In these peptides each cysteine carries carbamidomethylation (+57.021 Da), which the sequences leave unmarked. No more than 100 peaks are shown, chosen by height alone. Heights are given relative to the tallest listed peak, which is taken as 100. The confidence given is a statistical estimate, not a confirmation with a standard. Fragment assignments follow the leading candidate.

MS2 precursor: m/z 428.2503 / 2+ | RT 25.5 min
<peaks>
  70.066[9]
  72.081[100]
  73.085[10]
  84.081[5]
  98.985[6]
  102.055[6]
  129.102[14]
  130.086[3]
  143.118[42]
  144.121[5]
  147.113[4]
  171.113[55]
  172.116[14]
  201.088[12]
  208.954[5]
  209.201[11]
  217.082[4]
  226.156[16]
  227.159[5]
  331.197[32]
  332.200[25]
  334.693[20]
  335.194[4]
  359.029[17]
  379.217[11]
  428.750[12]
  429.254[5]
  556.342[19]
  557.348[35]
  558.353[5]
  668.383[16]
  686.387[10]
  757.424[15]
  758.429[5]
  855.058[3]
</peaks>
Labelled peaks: immonium V = 72.081, b2 = 171.113, a2 = 143.118, y3 = 331.197, y5 = 556.342, PK internal = 226.156, y1-H2O = 129.102, b2 13C = 172.116, AE internal = 201.088, immonium V 13C = 73.085, immonium P = 70.066, immonium E = 102.055, PK internal 13C = 227.159, immonium K-NH3 = 84.081, a2 13C = 144.121, y1 = 147.113, y1-NH3 = 130.086
Proposed peptide: VAEPKPSK
How sure: almost certain, 98%
Monoisotopic mass: 854.4862 Da; Mass error: -0.1 ppm; Backbone bonds with an ion: 4 of 7; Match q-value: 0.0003; Protein's organism: Amycolatopsis mediterranei; Observed mass: 854.486 Da; Residues whose order the peaks leave open: V1-A2, P4-K5, P6-S7

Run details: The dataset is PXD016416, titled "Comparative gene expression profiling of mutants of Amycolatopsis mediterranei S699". The sample under study is from Amycolatopsis mediterranei S699. Sample conditions: material: cells. Proteins were subjected to digestion with trypsin. Acquisition was done on Q Exactive.